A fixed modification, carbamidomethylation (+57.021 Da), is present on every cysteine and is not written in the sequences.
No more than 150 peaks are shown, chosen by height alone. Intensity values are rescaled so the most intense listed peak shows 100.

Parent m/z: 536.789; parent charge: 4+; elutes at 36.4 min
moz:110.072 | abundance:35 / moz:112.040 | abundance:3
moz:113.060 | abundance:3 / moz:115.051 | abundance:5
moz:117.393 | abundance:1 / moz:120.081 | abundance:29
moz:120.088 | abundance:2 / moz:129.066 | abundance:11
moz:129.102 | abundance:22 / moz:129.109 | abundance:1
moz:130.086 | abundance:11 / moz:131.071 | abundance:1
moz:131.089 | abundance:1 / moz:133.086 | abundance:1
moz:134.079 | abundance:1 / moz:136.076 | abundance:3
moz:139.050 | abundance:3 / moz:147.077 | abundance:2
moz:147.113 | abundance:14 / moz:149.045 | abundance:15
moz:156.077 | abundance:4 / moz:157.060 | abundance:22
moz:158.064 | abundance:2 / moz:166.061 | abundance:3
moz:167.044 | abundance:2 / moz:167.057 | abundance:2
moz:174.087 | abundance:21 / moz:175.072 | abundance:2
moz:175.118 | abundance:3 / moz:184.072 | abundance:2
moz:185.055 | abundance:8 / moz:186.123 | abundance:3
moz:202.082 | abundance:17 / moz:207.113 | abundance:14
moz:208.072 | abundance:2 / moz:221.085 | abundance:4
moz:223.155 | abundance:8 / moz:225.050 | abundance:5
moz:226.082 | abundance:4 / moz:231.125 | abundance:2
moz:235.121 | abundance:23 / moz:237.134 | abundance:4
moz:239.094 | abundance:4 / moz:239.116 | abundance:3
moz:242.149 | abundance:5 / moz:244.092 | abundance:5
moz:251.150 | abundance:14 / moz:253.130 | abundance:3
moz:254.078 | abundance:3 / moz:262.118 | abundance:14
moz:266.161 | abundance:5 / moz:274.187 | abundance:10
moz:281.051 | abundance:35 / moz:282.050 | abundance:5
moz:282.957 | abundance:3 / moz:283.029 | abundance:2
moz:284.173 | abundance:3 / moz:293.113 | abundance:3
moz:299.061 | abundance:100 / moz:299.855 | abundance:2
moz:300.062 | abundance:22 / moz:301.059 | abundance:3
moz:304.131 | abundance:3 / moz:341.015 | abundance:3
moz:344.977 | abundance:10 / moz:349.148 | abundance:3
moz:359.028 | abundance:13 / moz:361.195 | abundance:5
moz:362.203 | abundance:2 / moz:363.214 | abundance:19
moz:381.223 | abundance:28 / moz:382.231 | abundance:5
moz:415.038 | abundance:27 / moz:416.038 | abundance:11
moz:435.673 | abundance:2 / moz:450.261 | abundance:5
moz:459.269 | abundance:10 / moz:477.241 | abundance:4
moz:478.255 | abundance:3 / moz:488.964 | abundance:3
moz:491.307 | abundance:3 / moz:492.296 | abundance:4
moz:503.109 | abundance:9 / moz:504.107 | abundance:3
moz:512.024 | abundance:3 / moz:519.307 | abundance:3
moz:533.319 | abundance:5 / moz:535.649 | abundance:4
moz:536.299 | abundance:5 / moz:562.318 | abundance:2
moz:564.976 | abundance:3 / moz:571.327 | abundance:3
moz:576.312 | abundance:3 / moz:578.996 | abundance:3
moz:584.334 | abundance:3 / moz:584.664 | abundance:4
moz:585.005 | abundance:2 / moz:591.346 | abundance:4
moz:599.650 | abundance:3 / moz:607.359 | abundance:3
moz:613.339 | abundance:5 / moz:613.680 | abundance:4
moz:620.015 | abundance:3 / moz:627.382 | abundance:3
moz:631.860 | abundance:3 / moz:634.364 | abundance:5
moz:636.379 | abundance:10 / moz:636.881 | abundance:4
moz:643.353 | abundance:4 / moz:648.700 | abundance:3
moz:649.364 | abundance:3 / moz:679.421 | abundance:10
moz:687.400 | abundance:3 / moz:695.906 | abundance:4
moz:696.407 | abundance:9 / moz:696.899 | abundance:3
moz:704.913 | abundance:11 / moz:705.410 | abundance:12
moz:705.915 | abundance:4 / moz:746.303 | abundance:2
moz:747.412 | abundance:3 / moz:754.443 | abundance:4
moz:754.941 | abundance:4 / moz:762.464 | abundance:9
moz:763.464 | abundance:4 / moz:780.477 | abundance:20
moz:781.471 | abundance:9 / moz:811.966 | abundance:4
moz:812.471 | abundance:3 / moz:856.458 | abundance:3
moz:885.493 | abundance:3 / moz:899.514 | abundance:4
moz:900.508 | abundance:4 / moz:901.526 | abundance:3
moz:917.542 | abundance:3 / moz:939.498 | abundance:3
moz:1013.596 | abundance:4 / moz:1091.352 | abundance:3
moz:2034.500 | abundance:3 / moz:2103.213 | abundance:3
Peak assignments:
- y1, 147.113
- y2, 284.173
- y3, 381.223
- y6, 679.421
- y7, 780.477
- y8, 917.542
- y8^2+, 459.269
- y11^2+, 636.379
- y12^2+, 704.913
- y13^2+, 754.443
- b2, 202.082
- y1-H2O, 129.102
- y1-NH3, 130.086
- y2-H2O, 266.161
- y3-H2O, 363.214
- y4-H2O, 491.307
- y4-NH3, 492.296
- y7-H2O, 762.464
- y8-H2O, 899.514
- y8-H2O^2+, 450.261
- y9-NH3, 1013.596
- y10-NH3^2+, 571.327
- y11-H2O^2+, 627.382
- y12-H2O^2+, 695.906
- y12-NH3^2+, 696.407
- b2-H2O, 184.072
- b2-NH3, 185.055
- a2, 174.087
- int. SFN, 349.148
- Imm-H, 110.072
- Imm-F, 120.081
- y1-NH3 isotope, 131.089
- y3 isotope, 382.231
- y11^2+ isotope, 636.881
- y12^2+ isotope, 705.410
- y12^2+ 2nd isotope, 705.915
- y13^2+ isotope, 754.941
- y7-H2O isotope, 763.464
Putative peptide: NSSSFNVHIQIHTGIKPHK (0.99)
Formula: C95H150N30O27
Organism: Homo sapiens
Observed mass: 2143.127 Da
Order taken from the database: N1-S2, S3-N6, I9-I11, G14-K16

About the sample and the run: Biological source: Homo sapiens. Protease used: trypsin. Precursors were fragmented using HCD.